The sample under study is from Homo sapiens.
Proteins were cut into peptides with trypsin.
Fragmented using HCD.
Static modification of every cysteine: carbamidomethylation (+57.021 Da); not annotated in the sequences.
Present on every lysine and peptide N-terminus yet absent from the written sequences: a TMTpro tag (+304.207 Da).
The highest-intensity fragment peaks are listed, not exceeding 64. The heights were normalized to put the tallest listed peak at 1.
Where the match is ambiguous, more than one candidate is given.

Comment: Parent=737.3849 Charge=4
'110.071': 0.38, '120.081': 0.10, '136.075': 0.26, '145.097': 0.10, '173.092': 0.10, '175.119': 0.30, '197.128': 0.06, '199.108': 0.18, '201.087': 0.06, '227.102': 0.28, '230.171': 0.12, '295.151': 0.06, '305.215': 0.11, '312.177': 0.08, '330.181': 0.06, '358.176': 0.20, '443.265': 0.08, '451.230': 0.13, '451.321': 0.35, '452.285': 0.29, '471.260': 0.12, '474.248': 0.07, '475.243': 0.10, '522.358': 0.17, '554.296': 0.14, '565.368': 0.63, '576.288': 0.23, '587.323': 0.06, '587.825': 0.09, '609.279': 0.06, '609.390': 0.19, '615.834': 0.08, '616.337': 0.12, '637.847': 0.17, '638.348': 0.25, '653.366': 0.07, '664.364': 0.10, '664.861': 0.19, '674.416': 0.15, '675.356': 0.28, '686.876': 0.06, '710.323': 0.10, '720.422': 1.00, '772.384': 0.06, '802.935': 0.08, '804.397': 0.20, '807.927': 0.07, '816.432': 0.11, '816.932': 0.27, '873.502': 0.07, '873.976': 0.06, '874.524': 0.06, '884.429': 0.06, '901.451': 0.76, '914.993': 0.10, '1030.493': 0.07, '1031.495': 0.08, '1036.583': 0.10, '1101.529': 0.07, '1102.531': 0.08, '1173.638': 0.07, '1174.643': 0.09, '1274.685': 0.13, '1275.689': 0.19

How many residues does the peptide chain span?
Residues: 22.

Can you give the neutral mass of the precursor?
Subtract 1.00728 from the m/z and multiply the result by 4: 2945.510 Da.

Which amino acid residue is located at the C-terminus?
That is arginine (R).

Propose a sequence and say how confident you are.
FIPPNYHTPPYLTAEPEVTYHR
Confidence in the match: very strong

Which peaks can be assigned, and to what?
110.071 imm. H, 120.081 imm. F, 136.075 imm. Y, 145.097 internal TA-CO, 173.092 internal TA, 175.119 y1+, 199.108 internal TP, 201.087 internal AE, 227.102 internal EP, 295.151 y2-NH3+, 305.215 whole tag, 312.177 y2+, 358.176 internal PPY, 451.230 y7++, 452.285 b1+, 471.260 internal PPYL, 475.243 y3+, 565.368 b2+, 576.288 y4+, 587.323 b7++, 609.279 internal PPNYH, 637.847 b8++, 638.348 b8++ isotope, 675.356 y5+, 710.323 internal PPNYHT, 804.397 y6+, 807.927 b11-NH3++, 816.432 b11++, 884.429 y7-NH3+, 901.451 y7+, 914.993 b13-NH3++, 1030.493 y8+, 1031.495 y8+ isotope, 1036.583 b6+, 1101.529 y9+, 1102.531 y9+ isotope, 1173.638 b7+, 1174.643 b7+ isotope, 1274.685 b8+, 1275.689 b8+ isotope

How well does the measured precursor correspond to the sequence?
Using the theoretical m/z of 737.3832, one obtains an error of +2.3 ppm.

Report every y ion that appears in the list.
y1, y2, y3, y4, y5, y6, y7, y8 and y9.